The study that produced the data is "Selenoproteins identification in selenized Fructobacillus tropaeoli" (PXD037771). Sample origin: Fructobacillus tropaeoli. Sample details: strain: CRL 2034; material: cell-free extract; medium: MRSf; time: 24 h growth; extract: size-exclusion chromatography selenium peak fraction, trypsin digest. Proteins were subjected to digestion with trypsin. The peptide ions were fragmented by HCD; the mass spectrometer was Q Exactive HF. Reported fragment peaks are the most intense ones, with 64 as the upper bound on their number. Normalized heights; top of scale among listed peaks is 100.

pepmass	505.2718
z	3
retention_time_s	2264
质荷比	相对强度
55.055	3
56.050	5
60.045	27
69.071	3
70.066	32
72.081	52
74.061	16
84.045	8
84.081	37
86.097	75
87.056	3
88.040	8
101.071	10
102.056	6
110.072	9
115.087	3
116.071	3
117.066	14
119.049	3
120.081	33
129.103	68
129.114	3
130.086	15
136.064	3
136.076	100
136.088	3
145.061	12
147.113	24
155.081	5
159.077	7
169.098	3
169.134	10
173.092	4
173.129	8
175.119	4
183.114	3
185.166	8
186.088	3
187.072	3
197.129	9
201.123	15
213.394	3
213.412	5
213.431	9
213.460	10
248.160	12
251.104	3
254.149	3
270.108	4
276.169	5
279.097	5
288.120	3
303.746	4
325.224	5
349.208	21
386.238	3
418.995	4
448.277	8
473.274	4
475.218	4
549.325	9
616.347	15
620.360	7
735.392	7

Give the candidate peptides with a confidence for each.
SGFKPVYDATVTTK (90%)

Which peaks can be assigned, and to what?
Y immonium = 136.076, y1-H2O = 129.103, V immonium = 72.081, K-NH3 immonium = 84.081, F immonium = 120.081, P immonium = 70.066, a1 = 60.045, y1 = 147.113, y3 = 349.208, y1++ = 74.061, TV internal = 201.123, y1-NH3 = 130.086, b6 = 616.347, a2 = 117.066, b2 = 145.061, y2 = 248.160, PV-CO internal = 169.134, y5 = 549.325, PV internal = 197.129, D immonium = 88.040, TV-CO internal = 173.129, y4 = 448.277, DA-CO internal = 159.077, y6 = 620.360, y7 = 735.392, YD internal = 279.097, FK internal = 276.169, KPV internal = 325.224, AT-H2O internal = 155.081, DAT-H2O internal = 270.108, PVYD internal = 475.218, AT internal = 173.092, DA internal = 187.072, DAT internal = 288.120, TV-H2O internal = 183.114, y2-NH3++ = 116.071, YD-CO internal = 251.104

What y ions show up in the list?
y1, y2, y3, y4, y5, y6 and y7.

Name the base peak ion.
The peak at m/z 136.076 is assigned to Y immonium, which represents the immonium ion of tyrosine.

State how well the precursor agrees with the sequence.
Since the calculated m/z is 505.2681, the error works out to +7.4 ppm.

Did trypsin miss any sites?
There are none.